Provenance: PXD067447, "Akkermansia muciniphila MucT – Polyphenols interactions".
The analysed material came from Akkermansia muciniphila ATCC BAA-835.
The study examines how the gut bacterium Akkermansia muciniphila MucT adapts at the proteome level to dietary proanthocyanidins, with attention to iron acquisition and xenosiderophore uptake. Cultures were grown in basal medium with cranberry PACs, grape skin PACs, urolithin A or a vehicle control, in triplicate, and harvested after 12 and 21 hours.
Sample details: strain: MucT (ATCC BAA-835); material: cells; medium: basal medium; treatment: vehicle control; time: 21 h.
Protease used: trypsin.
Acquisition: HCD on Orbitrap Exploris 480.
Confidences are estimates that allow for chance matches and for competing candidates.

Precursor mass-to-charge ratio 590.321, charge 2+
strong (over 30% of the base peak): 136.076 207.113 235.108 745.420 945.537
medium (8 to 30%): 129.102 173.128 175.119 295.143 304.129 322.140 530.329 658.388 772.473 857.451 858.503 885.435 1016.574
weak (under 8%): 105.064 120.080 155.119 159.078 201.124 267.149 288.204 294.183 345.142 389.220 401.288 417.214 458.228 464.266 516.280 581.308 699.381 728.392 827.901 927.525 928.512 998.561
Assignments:
- y1, 175.12
- y2, 288.20
- y3, 401.29
- y4, 530.33
- y5, 658.39
- y6, 745.42
- y7, 858.50
- y8, 945.54
- y9, 1016.57
- b2, 235.11
- b3, 322.14
- y6-NH3, 728.39
- y8-H2O, 927.53
- y8-NH3, 928.51
- y8-H2O++, 464.27
- y9-H2O, 998.56
- b3-H2O, 304.13
- b4-H2O, 417.21
- a2, 207.11
- int AS, 159.08
- int SI-CO, 173.13
- int SI, 201.12
- int SQE, 345.14
- int ISQE, 458.23
- Y immonium, 136.08
Best match: YASISQEILR [confident]
Chemical formula: C52H86N14O17 | Calculated monoisotopic mass: 1178.6295 Da | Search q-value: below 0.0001 | Measured neutral mass: 1178.627 Da | Order not shown by the fragments: none